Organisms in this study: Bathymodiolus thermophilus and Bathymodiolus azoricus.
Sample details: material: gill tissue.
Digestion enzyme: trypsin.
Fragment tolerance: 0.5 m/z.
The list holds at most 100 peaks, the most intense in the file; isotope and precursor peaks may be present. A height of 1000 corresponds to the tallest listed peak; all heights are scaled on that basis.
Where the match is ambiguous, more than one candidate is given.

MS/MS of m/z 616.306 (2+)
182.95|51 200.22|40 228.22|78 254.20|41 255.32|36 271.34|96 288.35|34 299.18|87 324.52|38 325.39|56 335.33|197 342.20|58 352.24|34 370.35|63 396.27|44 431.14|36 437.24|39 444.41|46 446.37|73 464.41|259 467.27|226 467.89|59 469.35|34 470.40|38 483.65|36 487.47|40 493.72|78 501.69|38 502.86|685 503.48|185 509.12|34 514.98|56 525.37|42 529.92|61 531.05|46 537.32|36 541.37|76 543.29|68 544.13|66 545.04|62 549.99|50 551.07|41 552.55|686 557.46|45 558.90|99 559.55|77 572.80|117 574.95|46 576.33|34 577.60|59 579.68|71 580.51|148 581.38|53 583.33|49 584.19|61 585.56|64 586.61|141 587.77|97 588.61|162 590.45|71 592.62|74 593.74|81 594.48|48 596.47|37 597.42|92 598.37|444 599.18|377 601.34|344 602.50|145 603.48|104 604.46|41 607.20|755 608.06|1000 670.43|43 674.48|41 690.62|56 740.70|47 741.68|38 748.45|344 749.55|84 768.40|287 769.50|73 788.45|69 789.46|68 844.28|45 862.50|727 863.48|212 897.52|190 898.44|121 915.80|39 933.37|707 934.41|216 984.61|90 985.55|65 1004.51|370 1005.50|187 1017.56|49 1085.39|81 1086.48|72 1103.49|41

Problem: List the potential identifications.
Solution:
* GAVAANFHESTK [firm, 99%]

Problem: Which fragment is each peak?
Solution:
prec-H2O++: 607.20
y7: 862.50
y8: 933.37
y10++: 552.55
y9++: 502.86
y9: 1004.51
y5: 601.34
y6: 748.45
b8: 768.40
y4: 464.41
b6-NH3 or y8++: 467.27
y8 isotope: 934.41
y7 isotope: 863.48
y3: 335.33
b9: 897.52
y9 isotope: 1005.50
y5 isotope: 602.50
b9 isotope: 898.44
a4: 271.34
b10: 984.61
b4: 299.18
y6 isotope: 749.55
b3: 228.22
y4-H2O: 446.37
b8 isotope: 769.50
b10 isotope: 985.55
b5: 370.35
a5: 342.20
y5-H2O: 583.33
a3: 200.22
b5-H2O: 352.24

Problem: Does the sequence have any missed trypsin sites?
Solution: No.

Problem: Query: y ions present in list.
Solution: y3, y4, y5, y6, y7, y8, y9 and y10.

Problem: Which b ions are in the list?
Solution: b3, b4, b5, b8, b9 and b10.

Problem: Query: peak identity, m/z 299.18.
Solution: m/z 299.18 is b4: the first 4 residues (GAVA), charge 1+.